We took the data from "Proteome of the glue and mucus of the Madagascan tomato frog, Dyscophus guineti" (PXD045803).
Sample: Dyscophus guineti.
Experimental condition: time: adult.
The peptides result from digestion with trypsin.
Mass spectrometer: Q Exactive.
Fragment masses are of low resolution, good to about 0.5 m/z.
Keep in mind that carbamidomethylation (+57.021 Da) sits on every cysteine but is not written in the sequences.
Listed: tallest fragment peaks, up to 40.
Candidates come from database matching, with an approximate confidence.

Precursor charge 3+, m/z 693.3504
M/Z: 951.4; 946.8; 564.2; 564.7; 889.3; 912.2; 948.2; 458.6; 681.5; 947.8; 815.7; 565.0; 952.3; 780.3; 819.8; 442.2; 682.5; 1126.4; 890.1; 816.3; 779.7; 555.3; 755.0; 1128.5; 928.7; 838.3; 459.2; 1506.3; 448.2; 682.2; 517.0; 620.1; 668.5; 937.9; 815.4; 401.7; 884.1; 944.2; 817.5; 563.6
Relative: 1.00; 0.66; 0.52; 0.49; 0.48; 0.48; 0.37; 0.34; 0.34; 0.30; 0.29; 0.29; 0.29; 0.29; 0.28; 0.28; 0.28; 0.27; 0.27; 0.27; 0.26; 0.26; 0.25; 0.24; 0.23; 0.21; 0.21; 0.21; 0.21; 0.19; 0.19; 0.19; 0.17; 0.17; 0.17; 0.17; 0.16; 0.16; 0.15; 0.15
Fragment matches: 459.2 (y4) | 401.7 (y7^2 +NNN[+0.9840]) | 458.6 (y8^2 +N) | 564.2 (y10^2 +PN) | 780.3 (y14^2) | 816.3 (y15^2 +A) | 889.3 (y16^2 +F) | 946.8 (y17^2 +D) | 448.2 (b4) | 620.1 (b6 +AT) | 838.3 (b8 +AF) | 951.4 (b9 +L) | 442.2 (y4-NH3) | 555.3 (y10-H2O^2) | 937.9 (y17-H2O^2) | 952.3 (b9 M+1)
Peptide call: GKDFATAFLPNNNNN[+0.9840]KPSK
Chance of being right: 40%
Other contenders: GKDFATAFLPNNNN[+0.9840]NKPSK, 20%; GKDFATAFLPNNN[+0.9840]NNKPSK, 15%; GKDFATAFLPNN[+0.9840]NNNKPSK, 10%
These differ only in where the modification sits.
Observed mass: 2077.029 Da